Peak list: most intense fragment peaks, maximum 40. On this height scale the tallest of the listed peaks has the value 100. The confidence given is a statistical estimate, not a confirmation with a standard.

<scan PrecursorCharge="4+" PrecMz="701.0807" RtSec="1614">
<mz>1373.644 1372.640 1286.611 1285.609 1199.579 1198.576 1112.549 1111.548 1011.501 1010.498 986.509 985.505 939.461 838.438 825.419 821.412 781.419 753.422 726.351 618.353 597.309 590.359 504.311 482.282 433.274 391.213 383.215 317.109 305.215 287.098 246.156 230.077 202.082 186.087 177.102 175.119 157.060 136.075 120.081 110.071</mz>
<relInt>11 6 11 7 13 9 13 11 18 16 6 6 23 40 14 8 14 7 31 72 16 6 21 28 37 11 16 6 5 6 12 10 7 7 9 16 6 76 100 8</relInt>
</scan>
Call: (tmtpro)-QANYGFSNDGASSSTANVEDVHAR
Reliability: 99%
Molecular formula: C110[13C]7H178N34[15N]2O44 | Bonds covered: 19 of 23 | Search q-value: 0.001 | Protein: 17S U2 SnRNP complex component HTATSF1 (HTATSF1, O43719)
Assigned peaks: F immonium at 120.08, Y immonium at 136.08, b3 at 618.35, b5 at 838.44, b1 at 433.27, y6 at 726.35, y4 at 482.28, y8 at 939.46, b2 at 504.31, y9 M+1 at 1011.50, y9 at 1010.50, y1 at 175.12, y3 at 383.22, y5 at 597.31, b4 at 781.42, y7 at 825.42, y10 M+1 at 1112.55, y11 M+1 at 1199.58, y2 at 246.16, y10 at 1111.55, int ND at 230.08, y11 at 1198.58, b5-NH3 at 821.41, H immonium at 110.07, int SN at 202.08, int AN at 186.09, a4 at 753.42, y12 at 1285.61, b6 M+1 at 986.51, b6 at 985.51, int NDG at 287.10, y13 at 1372.64, a3 at 590.36, int SND at 317.11, tag ion at 305.22

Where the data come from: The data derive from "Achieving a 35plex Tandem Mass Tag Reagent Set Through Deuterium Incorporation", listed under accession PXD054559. Source organism: Homo sapiens. The sample: material: cells. Digestion of the proteins employed trypsin. The technique used to fragment the peptides was HCD.